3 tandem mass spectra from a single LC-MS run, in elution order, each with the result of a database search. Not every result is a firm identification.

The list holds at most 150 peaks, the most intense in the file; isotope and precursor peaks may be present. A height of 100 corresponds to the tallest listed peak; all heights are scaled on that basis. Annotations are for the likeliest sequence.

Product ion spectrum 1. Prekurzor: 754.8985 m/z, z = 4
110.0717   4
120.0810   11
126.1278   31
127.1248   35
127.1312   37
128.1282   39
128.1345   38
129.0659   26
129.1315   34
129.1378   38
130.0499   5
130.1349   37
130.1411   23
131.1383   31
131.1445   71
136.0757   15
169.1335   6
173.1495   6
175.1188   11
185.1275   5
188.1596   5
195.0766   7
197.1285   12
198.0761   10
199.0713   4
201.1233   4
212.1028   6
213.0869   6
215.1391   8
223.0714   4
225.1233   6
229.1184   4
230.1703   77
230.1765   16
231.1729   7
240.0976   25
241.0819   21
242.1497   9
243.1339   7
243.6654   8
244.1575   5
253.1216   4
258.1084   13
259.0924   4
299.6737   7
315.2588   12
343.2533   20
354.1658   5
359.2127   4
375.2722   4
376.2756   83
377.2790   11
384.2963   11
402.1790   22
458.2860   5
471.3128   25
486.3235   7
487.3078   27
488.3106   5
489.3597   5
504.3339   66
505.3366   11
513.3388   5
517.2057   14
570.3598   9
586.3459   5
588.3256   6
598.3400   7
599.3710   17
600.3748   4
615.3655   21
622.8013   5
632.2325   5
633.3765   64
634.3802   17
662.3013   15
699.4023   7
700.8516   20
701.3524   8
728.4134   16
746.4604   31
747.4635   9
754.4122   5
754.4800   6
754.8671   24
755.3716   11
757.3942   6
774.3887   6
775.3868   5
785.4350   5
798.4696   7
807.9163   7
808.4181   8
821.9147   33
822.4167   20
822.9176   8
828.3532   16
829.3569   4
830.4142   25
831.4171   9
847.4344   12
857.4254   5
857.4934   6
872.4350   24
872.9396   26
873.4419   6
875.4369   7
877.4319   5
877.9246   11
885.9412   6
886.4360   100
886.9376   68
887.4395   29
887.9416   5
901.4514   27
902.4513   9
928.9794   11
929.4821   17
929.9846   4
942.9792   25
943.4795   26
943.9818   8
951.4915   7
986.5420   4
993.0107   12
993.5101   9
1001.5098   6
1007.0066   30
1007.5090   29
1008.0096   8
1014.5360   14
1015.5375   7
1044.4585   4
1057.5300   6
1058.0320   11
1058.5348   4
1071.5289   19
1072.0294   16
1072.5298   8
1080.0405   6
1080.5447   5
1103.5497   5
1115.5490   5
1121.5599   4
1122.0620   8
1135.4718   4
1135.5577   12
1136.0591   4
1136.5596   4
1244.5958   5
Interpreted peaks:
mz,ion
376.2756,y1
504.3339,y2
633.3765,y3
746.4604,y4
343.2533,b1
471.3128,b2
599.3710,b3
728.4134,b4
785.4350,b5
1001.5098,b7
1115.5490,b8
1244.5958,b9
700.8516,b10 2+
757.3942,b11 2+
821.9147,b12 2+
886.4360,b13 2+
942.9792,b14 2+
1007.0066,b15 2+
1071.5289,b16 2+
1135.5577,b17 2+
486.3235,y2-H2O
487.3078,y2-NH3
244.1575,y2-NH3 2+
615.3655,y3-H2O
857.4934,y5-NH3
986.5420,y6-NH3
877.4319,b13-H2O 2+
877.9246,b13-NH3 2+
315.2588,a1
215.1391,internal IE-CO
225.1233,internal IE-H2O
240.0976,internal QE-H2O
241.0819,internal EE-H2O
242.1497,internal LQ
243.1339,internal IE
258.1084,internal QE
259.0924,internal EE
230.1703,intact tag
126.1278,tag reporter
127.1248,tag reporter
127.1312,tag reporter
128.1282,tag reporter
128.1345,tag reporter
129.1315,tag reporter
129.1378,tag reporter
130.1349,tag reporter
130.1411,tag reporter
131.1383,tag reporter
131.1445,tag reporter
231.1729,intact tag M+1
377.2790,y1 M+1
488.3106,y2-NH3 M+1
505.3366,y2 M+1
600.3748,b3 M+1
634.3802,y3 M+1
701.3524,b10 2+ M+1
747.4635,y4 M+1
822.4167,b12 2+ M+1
822.9176,b12 2+ M+2
886.9376,b13 2+ M+1
887.4395,b13 2+ M+2
887.9416,b13 2+ M+3
943.4795,b14 2+ M+1
943.9818,b14 2+ M+2
1007.5090,b15 2+ M+1
1008.0096,b15 2+ M+2
1072.0294,b16 2+ M+1
1072.5298,b16 2+ M+2
1136.0591,b17 2+ M+1
1136.5596,b17 2+ M+2
Candidate sequences:
  (+229.16)-LQQEGSENERIEELQEQLEQK(+229.16) selected as M+1 (confidence 99%)
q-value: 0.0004 | From protein: Protein Hook homolog 1 (HOOK1, Q9UJC3)

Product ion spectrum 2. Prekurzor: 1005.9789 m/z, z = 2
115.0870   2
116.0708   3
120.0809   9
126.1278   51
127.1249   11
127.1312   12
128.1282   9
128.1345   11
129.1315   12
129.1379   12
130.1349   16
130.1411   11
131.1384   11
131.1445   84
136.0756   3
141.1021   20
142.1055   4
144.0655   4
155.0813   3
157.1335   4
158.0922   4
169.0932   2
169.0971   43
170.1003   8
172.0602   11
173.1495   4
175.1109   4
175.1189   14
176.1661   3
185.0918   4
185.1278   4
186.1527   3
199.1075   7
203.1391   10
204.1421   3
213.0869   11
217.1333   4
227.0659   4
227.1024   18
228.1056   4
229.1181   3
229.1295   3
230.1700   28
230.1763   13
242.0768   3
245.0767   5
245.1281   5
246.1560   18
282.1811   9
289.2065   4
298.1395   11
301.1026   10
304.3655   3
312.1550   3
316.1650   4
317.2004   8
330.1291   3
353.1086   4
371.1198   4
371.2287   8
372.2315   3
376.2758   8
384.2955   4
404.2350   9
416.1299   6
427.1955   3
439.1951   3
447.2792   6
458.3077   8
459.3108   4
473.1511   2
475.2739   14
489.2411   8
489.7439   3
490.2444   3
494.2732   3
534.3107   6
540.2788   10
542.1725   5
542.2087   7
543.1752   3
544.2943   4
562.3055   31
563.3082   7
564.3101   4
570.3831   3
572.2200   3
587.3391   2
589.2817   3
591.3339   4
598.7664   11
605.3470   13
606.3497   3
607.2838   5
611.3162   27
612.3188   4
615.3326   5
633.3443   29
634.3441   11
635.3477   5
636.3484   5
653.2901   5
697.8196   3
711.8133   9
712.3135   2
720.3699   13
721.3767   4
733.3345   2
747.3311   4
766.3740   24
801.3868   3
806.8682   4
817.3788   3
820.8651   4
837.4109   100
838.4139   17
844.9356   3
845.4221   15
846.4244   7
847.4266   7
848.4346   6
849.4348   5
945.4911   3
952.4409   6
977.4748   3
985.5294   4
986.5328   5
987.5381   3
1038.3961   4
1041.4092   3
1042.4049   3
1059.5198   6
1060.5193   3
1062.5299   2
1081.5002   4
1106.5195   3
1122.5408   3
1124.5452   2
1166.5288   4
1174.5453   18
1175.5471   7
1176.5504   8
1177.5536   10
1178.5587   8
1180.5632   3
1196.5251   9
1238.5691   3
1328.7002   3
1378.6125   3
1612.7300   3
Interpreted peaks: none made
Candidate sequences: no reliable match

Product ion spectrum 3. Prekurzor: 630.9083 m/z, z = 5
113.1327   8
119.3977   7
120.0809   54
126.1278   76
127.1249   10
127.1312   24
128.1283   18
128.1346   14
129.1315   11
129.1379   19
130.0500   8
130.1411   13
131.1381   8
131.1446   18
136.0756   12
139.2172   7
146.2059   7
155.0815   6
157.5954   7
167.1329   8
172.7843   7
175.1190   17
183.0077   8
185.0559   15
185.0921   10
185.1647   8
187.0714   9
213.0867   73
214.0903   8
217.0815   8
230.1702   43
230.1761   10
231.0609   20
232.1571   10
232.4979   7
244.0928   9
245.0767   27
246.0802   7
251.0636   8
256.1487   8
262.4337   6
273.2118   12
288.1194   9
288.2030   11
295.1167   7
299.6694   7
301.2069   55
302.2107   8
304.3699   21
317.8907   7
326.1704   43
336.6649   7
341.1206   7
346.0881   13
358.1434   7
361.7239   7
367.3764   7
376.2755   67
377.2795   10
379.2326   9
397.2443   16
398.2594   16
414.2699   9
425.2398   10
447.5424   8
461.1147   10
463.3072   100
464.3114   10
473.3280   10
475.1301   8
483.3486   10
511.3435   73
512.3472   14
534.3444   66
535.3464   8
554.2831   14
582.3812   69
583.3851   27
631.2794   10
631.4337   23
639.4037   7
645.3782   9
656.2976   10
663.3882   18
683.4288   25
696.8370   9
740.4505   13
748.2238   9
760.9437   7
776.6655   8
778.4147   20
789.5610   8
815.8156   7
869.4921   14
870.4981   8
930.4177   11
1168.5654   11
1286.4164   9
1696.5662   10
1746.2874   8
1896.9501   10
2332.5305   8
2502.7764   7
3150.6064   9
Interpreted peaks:
mz,ion
376.2755,y1
463.3072,y2
232.1571,y2 2+
534.3444,y3
663.3882,y4
778.4147,y5
1168.5654,y8
301.2069,b1
398.2594,b2
511.3435,b3
582.3812,b4
683.4288,b5
740.4505,b6
869.4921,b7
645.3782,y4-H2O
273.2118,a1
483.3486,a3
185.0921,internal PD-CO
187.0714,internal GE
213.0867,internal PD
217.0815,internal ED-CO
231.0609,internal DD
244.0928,internal EN
245.0767,internal ED
288.1194,internal TGE
326.1704,internal EVP
346.0881,internal DDD
425.2398,internal VPDL
461.1147,internal DDDD
475.1301,internal EDDD
554.2831,internal PDLVE
120.0809,imm F
230.1702,intact tag
126.1278,tag reporter
127.1249,tag reporter
127.1312,tag reporter
128.1283,tag reporter
128.1346,tag reporter
129.1315,tag reporter
129.1379,tag reporter
130.1411,tag reporter
131.1381,tag reporter
131.1446,tag reporter
214.0903,internal PD M+1
246.0802,internal ED M+1
302.2107,b1 M+1
377.2795,y1 M+1
464.3114,y2 M+1
512.3472,b3 M+1
535.3464,y3 M+1
583.3851,b4 M+1
870.4981,b7 M+1
Candidate sequences:
  (+229.16)-APLATGEDDDDEVPDLVENFDEASK(+229.16) selected as M+1 (confidence 99%)
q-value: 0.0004 | From protein: Transcription factor BTF3 (BTF3, P20290)

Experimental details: The sample under study is from Homo sapiens. Sample conditions: run type: fraction series; material: cells; fraction: 1. enzyme=trypsin. Acquisition: HCD on Q Exactive HF.